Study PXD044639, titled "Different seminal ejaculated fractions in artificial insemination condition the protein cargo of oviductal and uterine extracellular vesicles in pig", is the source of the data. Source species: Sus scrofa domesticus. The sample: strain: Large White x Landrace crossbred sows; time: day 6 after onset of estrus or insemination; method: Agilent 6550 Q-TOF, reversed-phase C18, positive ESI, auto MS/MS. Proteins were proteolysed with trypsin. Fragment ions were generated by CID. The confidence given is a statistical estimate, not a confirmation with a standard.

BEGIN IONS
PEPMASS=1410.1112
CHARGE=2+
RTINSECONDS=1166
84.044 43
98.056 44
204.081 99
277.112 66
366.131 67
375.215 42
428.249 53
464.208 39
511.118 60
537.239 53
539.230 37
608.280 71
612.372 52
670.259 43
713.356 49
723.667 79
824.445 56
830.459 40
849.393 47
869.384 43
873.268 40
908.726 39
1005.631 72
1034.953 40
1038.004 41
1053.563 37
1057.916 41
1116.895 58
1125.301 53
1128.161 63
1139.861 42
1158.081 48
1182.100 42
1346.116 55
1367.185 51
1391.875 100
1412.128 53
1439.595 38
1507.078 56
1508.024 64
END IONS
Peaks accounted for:
m/z 1439.595: y12
m/z 464.208: b4
m/z 84.044: immonium E-18
Sequence: YSNVVFLEVDVDDC[Carbamidomethyl]QDVASEC[Carbamidomethyl]EVK
Probability: 0.60
Runners-up: anything else (0.40)
Neutral mass: 2818.208 Da